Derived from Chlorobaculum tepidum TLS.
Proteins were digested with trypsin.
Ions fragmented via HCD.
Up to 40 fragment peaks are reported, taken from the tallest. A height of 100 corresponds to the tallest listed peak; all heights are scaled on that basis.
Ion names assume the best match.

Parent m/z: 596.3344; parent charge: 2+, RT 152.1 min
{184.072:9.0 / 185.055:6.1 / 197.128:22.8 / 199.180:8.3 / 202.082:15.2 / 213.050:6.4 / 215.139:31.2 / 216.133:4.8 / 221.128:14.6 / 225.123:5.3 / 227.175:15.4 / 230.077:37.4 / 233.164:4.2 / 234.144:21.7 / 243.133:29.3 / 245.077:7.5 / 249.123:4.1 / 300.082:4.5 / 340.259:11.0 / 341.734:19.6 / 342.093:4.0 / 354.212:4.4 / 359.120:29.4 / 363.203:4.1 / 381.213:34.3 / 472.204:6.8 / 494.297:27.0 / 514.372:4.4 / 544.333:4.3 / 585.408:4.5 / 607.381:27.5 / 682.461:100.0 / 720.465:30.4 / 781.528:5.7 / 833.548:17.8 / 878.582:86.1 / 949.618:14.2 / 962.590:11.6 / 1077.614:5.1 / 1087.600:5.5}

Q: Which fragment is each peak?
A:
234.144	y2
381.213	y3
494.297	y4
607.381	y5
720.465	y6
833.548	y7
962.590	y8
1077.614	y9
230.077	b2
359.120	b3
472.204	b4
216.133	y2-H2O
363.203	y3-H2O
213.050	b2-NH3
342.093	b3-NH3
202.082	a2
199.180	int(LL-CO)
227.175	int(LL)
245.077	int(DE)
340.259	int(LLI)

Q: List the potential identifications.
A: NDELLIIFSK
Estimated confidence: high
Further peaks fit a co-eluting peptide: ELAPVPALLIR [z=2] - b2 243.133, y4 514.372, y5 585.408, y6 682.461, y7 781.528, y8 878.582, y9 949.618